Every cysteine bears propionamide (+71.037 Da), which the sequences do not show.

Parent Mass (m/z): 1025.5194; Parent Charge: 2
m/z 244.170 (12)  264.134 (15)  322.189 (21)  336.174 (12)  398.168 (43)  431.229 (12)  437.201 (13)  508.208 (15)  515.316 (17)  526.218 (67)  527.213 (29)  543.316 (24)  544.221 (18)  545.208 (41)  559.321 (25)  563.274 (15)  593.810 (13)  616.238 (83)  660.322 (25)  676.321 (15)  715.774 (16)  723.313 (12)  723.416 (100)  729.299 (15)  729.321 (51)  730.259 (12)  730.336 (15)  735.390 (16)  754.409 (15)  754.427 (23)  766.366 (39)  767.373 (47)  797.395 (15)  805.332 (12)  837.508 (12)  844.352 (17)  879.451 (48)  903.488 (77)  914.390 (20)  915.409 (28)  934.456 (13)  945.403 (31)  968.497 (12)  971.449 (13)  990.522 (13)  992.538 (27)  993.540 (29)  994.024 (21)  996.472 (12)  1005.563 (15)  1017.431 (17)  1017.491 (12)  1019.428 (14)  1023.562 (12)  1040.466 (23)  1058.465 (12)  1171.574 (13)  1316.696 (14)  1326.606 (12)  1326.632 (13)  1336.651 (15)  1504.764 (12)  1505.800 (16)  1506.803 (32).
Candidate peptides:
#1 [+27.9949]-ANEAMAIDTLLISDELFR: fairly high, 90%
PTMs: formylation on the N-terminus
Formula: C89H144N22O31S
Calculated monoisotopic mass: 2049.0089 Da
Precursor error: +7.5 ppm
Share of listed intensity explained: 30%
Bond coverage: 9 of 17
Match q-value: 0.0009
Protein's organism: Homo sapiens
Observed mass: 2049.024 Da
Order not fixed by the main ion series: A1-M5, S13-L16, F17-R18
Assigned peaks: 616.238 b6; 729.321 b7; 879.451 y7; 545.208 b5; 766.366 y6; 945.403 b9; 993.540 y8+i; 992.538 y8; 1040.466 b10-H2O; 322.189 y2; 844.352 b8; 1505.800 y13; 1171.574 b11; 1058.465 b10

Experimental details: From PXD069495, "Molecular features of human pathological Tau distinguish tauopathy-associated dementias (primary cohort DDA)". Material from Homo sapiens was analysed. Pathological Tau was isolated from post-mortem brains of people with different tauopathies (Alzheimer disease, familial AD, chronic traumatic encephalopathy, corticobasal degeneration, Pick's disease, progressive supranuclear palsy, dementia with Lewy bodies) and healthy controls to map disease-specific post-translational modifications. This subset holds data-dependent acquisition runs of sarkosyl-insoluble Tau fractions from Alzheimer disease and chronic traumatic encephalopathy cases. The protein sample was treated with trypsin for digestion. Which instrument? timsTOF Pro.